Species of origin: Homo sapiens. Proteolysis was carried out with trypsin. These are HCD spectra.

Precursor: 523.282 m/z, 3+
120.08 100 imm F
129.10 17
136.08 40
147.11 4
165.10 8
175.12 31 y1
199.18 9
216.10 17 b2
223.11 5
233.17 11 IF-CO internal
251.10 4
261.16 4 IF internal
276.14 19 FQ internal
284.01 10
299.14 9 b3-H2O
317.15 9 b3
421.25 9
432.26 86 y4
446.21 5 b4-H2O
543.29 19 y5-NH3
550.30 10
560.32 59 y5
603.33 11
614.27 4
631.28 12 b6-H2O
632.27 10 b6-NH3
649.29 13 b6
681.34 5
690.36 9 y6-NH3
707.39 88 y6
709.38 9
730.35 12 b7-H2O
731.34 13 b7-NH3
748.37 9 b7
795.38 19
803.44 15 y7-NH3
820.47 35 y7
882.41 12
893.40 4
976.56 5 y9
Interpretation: TNTFQGVIFQGSIR
Est. probability: 99%
Mods: none
Calculated monoisotopic mass: 1566.8154 Da
Explained intensity: 76%
Bond coverage: 9 of 13
Precursor neutral mass: 1566.824 Da
Order taken from the database: T1-N2, F4-Q5, G11-I13